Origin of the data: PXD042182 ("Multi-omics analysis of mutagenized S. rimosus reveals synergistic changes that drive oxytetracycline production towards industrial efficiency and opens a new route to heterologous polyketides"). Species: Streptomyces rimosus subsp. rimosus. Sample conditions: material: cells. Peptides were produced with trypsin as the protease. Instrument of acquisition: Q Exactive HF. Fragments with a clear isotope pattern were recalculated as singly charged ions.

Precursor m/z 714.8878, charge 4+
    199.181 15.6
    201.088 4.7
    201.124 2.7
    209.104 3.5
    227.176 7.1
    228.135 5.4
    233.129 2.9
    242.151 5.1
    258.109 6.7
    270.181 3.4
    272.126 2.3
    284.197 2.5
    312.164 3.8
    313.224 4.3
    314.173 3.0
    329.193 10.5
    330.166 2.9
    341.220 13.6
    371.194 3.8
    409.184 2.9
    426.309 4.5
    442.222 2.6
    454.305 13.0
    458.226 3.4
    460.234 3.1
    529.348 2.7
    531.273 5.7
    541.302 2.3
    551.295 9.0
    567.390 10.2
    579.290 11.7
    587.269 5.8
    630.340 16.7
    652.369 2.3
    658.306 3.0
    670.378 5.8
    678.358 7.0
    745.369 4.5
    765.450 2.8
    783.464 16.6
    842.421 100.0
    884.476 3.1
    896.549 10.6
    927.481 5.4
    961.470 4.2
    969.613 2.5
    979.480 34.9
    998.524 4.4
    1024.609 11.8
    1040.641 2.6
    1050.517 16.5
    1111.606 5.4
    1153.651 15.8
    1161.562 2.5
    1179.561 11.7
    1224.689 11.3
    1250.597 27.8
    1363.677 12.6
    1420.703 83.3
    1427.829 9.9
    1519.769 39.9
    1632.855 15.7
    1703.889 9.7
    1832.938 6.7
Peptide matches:
1. IIGGLITDLQEALVGLAEAHPDVAMPGR: 99%
Mods: none | Matched intensity: 87% | Bond coverage: 23 of 27 | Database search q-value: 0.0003 | From protein: Argininosuccinate lyase (argH, A0ABY3ZA43) | Protein positions: 134-161 | Precursor neutral mass: 2855.522 Da
Marked peaks:
y8 842.421
y14 1420.703
y15 1519.769
y9 979.480
y12 1250.597
y6 630.340
b8 783.464
y10 1050.517
b11 1153.651
y16 1632.855
a2 199.181
b4 341.220
b5 454.305
y13 1363.677
b10 1024.609
y11 1179.561
b12 1224.689
b9 896.549
y3 329.193
b6 567.390
y17 1703.889
b2 227.176
y18 1832.938
internal QE 258.109
y5 531.273
internal IGG 228.135
internal LQ 242.151
internal EA 201.088
a5 426.309
y7 745.369
a4 313.224
y9-H2O 961.470
internal LQE 371.194
y3-NH3 312.164
internal AH 209.104
internal LVG 270.181
internal TDLQ 458.226
y4 460.234
internal EAL 314.173
internal ITD 330.166
internal AEAH 409.184
b8-H2O 765.450
y4-H2O 442.222
y11-H2O 1161.562
b3 284.197
internal AEA 272.126